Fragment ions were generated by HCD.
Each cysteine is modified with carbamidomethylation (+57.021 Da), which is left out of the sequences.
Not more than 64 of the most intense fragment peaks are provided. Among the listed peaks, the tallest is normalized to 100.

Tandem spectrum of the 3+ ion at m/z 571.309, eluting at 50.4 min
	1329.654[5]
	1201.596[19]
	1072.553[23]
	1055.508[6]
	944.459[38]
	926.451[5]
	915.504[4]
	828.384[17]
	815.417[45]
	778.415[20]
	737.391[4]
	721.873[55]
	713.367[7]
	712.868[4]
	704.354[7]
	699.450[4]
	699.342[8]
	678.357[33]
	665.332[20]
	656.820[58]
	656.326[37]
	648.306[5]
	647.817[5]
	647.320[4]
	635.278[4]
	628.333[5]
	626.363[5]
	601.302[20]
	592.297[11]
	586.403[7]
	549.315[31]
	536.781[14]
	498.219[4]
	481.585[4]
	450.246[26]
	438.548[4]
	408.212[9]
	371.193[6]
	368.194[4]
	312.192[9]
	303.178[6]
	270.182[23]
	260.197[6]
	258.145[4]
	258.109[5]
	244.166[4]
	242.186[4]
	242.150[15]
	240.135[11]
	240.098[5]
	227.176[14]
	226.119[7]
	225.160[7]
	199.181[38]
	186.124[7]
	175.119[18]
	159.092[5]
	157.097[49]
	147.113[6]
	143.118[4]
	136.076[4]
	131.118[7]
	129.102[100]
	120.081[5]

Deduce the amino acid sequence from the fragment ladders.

The precursor at m/z 571.309, charge 3+, has a neutral mass of 1710.905 Da.

Start at 19.018 (water plus a proton) and follow the y series from the C-terminus:
y1 175.119: +156.101 = R
y2 303.178: +128.059 = Q
y3 450.246: +147.068 = F
y4 549.315: +99.069 = V
y5 678.357: +129.042 = E
y6 815.417: +137.060 = H
y7 944.459: +129.042 = E
y8 1072.553: +128.094 = K
y9 1201.596: +129.043 = E
y10 1329.654: +128.058 = Q
Last y ion to MH+: 382.26 = a stretch of undetermined residues

In the b series, reading runs from the N-terminus and begins at a proton (1.007):
b(n) 157.097: +156.090 = maybe R, or G + V; order not shown
b(n) 270.182: +113.085 = L/I

Between the cleavages of b 270.182 and y 1329.654, by the precursor mass: 113.08 = L/I

That gives <gap 156.090>LLQEKEHEVFQR; these steps do not settle the rest. Leu and Ile weigh the same, so both are written L.

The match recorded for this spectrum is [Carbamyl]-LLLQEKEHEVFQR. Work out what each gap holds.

- [Carbamyl]-L: calculated 156.090, observed 156.090
Peptide mass: 1710.905 Da (calculated).

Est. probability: 99%
What each peak is: 120.081 [immonium F], 129.102 [a1], 157.097 [b1], 175.119 [y1], 199.181 [int(LL-CO)], 227.176 [int(LL)], 240.098 [int(QE-H2O)], 240.135 [int(EK-H2O)], 242.150 [int(LQ)], 242.186 [a2], 258.109 [int(QE)], 258.145 [int(EK)], 270.182 [b2], 303.178 [y2], 371.193 [int(LQE)], 408.212 [y6++], 450.246 [y3], 481.585 [y11+++], 536.781 [y8++], 549.315 [y4], 592.297 [y9-H2O++], 601.302 [y9++], 656.326 [y10-H2O++], 656.820 [y10-NH3++], 665.332 [y10++], 678.357 [y5], 712.868 [y11-H2O++], 713.367 [y11-NH3++], 721.873 [y11++], 778.415 [y12++], 815.417 [y6], 926.451 [y7-H2O], 944.459 [y7], 1072.553 [y8], 1201.596 [y9], 1329.654 [y10]